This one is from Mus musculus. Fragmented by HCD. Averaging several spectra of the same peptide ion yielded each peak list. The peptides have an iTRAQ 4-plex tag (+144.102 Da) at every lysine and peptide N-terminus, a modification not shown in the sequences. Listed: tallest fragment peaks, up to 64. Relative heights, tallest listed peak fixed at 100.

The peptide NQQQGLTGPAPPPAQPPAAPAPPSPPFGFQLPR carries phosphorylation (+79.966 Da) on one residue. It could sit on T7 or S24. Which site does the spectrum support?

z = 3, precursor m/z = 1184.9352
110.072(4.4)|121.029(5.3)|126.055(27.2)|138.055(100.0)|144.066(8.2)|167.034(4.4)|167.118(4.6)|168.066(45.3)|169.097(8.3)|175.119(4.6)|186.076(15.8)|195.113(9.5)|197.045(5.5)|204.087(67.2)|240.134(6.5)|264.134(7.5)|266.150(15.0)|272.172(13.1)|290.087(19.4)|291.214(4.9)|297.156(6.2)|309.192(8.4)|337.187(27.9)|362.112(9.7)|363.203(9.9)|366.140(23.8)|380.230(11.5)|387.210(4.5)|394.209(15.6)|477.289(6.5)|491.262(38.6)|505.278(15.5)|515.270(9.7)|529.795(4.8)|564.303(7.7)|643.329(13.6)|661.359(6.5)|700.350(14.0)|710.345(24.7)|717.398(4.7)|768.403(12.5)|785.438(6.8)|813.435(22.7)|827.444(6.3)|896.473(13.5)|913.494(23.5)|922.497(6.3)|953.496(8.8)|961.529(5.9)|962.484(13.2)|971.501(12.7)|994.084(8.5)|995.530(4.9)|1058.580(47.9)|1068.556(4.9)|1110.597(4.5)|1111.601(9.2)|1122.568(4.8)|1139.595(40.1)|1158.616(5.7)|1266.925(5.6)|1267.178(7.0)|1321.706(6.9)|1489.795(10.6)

Assigned site S24: NQQQGLTGPAPPPAQPPAAPAPPS(+79.97)PPFGFQLPR. Agreement with y12++ at 710.345, y18++ at 962.484 and b10 at 1139.595 is found for S24 but not for T7.

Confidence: very high
What each peak is: 175.12 (y1) | 240.13 (PAA internal) | 266.15 (PAP internal) | 272.17 (y2) | 297.16 (PAQ internal) | 337.19 (PPAA internal) | 362.11 (PPS(+79.97) internal) | 363.20 (PAPP internal) | 387.21 (b2) | 394.21 (PPAQ internal) | 491.26 (PPPAQ internal) | 505.28 (PPAAPA internal) | 515.27 (b3) | 529.80 (y9++) | 564.30 (y10-H3PO4++) | 643.33 (b4) | 661.36 (y12-H3PO4++) | 700.35 (b5) | 710.35 (y12++) | 717.40 (y6) | 785.44 (a6) | 813.44 (b6) | 896.47 (b7-H2O) | 913.49 (y18-H3PO4++) | 953.50 (b8-H2O) | 961.53 (y8) | 962.48 (y18++) | 971.50 (b8) | 1058.58 (y9) | 1068.56 (b9) | 1111.60 (a10) | 1122.57 (b10-NH3) | 1139.60 (b10) | 1158.62 (y23-H3PO4++) | 1321.71 (y12-H3PO4) | 1489.80 (y14-H3PO4)